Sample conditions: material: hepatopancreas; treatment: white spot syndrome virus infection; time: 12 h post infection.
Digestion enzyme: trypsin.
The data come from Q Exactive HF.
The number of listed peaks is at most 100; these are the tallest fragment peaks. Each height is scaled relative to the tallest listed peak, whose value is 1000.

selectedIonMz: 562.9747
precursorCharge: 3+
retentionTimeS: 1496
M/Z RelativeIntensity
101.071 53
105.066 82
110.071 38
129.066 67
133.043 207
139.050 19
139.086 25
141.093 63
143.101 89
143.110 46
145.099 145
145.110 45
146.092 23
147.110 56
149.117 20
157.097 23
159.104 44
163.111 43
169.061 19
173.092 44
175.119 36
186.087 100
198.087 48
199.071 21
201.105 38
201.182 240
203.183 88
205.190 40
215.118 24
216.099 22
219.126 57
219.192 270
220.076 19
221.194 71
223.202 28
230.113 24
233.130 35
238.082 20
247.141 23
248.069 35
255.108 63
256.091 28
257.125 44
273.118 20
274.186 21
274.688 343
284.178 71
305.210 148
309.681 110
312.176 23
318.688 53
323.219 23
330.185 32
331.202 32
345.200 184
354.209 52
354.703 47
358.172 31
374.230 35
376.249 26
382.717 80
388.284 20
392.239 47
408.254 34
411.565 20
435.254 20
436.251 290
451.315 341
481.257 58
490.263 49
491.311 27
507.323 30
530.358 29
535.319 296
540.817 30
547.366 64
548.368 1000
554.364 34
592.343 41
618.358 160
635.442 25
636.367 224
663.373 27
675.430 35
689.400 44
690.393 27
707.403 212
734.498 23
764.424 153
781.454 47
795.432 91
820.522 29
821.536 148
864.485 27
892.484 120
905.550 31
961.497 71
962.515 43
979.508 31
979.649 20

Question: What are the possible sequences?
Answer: [iTRAQ8plex]-MVTAGQSC[Carbamidomethyl]PK[iTRAQ8plex] (confidence 0.99)

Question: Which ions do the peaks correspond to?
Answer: {"548.368": "y2", "274.688": "y2²⁺", "451.315": "y1", "535.319": "b2", "436.251": "b1", "636.367": "b3", "707.403": "b4", "133.043": "Imm-C(cam)", "618.358": "b3-H2O", "764.424": "b5", "305.210": "cleaved tag", "892.484": "b6", "186.087": "internal-GQ", "795.432": "y4", "961.497": "b7-H2O", "129.066": "internal-AG", "255.108": "internal-GQS-H2O", "101.071": "Imm-Q", "198.087": "internal-QS-H2O", "354.703": "y3²⁺", "257.125": "internal-AGQ", "173.092": "internal-TA", "248.069": "internal-SC[Carbamidomethyl]", "408.254": "a1", "358.172": "internal-TAGQ", "979.508": "b7", "507.323": "a2", "530.358": "y2-H2O", "864.485": "a6", "230.113": "internal-TAG", "216.099": "internal-QS", "273.118": "internal-GQS", "220.076": "internal-SC[Carbamidomethyl]-CO"}

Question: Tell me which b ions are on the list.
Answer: b1, b2, b3, b4, b5, b6 and b7.

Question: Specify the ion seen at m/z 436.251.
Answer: At m/z 436.251: b1, corresponding to the first residue (M), charge 1+.